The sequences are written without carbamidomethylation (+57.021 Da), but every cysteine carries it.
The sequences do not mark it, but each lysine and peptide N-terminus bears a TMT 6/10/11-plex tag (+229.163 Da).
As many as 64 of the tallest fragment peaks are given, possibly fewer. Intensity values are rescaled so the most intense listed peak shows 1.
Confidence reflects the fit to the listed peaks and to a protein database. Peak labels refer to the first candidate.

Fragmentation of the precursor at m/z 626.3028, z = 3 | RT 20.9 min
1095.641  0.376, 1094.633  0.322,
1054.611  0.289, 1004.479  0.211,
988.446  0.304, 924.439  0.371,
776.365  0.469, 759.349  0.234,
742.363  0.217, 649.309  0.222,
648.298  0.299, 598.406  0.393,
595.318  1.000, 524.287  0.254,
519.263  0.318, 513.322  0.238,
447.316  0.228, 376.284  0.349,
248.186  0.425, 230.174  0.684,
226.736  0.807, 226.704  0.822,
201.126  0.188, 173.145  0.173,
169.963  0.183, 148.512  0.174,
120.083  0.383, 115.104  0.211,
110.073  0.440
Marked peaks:
519.263,y4
648.298,y5
776.365,y6
1004.479,y8
524.287,b2
595.318,b3
742.363,b4
988.446,b6
759.349,y6-NH3
924.439,b6-CH4SO
230.174,intact tag
649.309,y5 M+1
Proposed peptide: YMAM(ox)MDLQETNER, probability 90% / YMAMM(ox)DLQETNER, probability 5%
Modified residues: oxidation on M4
Intensity explained: 43%
Bond coverage: 8 of 12
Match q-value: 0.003
Measured neutral mass: 1875.887 Da
Residues whose order the peaks leave open: Y1-M2, T10-R13

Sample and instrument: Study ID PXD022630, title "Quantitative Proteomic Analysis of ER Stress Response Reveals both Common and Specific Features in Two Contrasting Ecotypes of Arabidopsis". Organism(s): Arabidopsis thaliana. Sample details: material: whole seedlings. The digesting enzyme was trypsin. Spectra from Q Exactive, fragmentation method HCD.